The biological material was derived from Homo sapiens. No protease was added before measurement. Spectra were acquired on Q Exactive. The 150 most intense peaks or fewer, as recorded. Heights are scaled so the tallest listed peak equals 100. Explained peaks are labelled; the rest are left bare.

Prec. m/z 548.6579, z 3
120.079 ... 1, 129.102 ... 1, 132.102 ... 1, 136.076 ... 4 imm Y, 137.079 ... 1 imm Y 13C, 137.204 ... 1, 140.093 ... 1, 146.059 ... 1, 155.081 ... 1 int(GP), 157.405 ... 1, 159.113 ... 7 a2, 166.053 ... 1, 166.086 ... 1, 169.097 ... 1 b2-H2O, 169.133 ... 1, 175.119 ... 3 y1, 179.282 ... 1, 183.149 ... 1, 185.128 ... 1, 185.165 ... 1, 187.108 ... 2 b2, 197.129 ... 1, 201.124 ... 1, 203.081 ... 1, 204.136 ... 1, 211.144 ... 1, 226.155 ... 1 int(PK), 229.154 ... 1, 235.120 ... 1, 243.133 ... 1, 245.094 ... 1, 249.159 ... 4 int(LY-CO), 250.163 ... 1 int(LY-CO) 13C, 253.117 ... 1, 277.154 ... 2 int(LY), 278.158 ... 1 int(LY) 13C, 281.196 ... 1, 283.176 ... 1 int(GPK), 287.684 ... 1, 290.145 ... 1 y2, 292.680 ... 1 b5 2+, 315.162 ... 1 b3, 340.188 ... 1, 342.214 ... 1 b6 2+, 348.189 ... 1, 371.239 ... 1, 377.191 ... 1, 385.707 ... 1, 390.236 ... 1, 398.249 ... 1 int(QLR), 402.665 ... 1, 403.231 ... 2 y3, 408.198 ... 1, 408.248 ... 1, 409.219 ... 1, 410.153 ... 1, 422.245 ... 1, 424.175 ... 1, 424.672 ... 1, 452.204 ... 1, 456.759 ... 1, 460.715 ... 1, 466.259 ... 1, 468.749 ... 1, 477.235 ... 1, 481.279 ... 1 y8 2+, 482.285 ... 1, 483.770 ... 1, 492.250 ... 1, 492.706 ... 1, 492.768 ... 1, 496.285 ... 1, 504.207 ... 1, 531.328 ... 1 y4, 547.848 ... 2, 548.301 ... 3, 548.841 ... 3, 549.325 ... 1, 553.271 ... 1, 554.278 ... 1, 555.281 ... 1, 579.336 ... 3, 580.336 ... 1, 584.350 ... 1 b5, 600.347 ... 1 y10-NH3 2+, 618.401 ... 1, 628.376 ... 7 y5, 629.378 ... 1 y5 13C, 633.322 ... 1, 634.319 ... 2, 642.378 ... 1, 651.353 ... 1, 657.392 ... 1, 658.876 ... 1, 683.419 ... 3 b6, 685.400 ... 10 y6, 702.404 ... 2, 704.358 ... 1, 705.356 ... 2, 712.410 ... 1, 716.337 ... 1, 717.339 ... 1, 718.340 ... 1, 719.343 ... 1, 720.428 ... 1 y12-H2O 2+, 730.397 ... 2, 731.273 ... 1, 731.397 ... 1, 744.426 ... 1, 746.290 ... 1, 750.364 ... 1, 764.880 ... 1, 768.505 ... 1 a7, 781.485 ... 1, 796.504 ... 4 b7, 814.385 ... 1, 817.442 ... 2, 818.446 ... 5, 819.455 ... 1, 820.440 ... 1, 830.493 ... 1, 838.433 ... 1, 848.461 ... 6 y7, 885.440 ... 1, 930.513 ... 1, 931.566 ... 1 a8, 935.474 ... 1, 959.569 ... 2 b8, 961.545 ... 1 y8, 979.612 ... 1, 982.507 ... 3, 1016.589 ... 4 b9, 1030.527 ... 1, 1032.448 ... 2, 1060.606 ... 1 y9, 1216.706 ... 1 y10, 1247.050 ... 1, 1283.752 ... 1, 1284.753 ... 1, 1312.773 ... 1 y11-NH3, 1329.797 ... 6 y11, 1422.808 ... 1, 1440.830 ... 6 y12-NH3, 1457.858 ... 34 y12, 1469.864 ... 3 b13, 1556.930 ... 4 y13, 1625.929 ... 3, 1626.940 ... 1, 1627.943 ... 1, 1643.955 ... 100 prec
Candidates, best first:
- SVQLRVLYGPKIDR (prob. 0.99)
Modified residues: none
Molecular formula: C74H126N22O20
Precursor error: -0.0 ppm
Intensity explained: 74%
Backbone bonds with an ion: 13 of 13
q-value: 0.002
From protein: Intercellular adhesion molecule 3 (ICAM3, P32942)
Position in protein: 391-404
Species: Homo sapiens
Precursor neutral mass: 1642.952 Da
Order not shown by the fragments: none